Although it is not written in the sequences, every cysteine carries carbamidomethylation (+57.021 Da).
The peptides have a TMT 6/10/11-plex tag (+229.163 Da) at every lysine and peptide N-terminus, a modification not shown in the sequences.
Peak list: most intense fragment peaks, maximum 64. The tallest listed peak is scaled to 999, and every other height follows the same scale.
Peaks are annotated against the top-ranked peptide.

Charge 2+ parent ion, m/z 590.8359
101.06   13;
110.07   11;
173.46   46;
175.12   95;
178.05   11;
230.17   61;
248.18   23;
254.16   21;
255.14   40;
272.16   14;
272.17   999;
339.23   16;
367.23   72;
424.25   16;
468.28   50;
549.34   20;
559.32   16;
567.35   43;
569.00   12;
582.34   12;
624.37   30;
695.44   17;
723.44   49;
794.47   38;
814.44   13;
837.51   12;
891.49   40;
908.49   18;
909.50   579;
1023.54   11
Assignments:
175.12 y1 +R
272.17 y2 +P
814.44 y8
367.23 b1 +H
468.28 b2 +T
567.35 b3 +V
624.37 b4 +G
723.44 b5 +V
794.47 b6 +A
909.50 b7 +D
254.16 y2-H2O
255.14 y2-NH3
549.34 b3-H2O
891.49 b7-H2O
339.23 a1
695.44 a5
110.07 immonium H
230.17 whole tag
Candidate sequences:
#1 HTVGVADPR | 99%
Mods: only the fixed ones
Share of listed intensity explained: 92%
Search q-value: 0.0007
Order not fixed by the main ion series: none

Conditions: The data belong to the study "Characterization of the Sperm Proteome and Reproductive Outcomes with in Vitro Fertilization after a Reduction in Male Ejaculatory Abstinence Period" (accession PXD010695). Organism of origin: Homo sapiens. Experimental condition: material: sperm from semen; clinical group: normal. Proteolysis was carried out with trypsin. The instrument in this experiment was Orbitrap Fusion; ions were fragmented by HCD.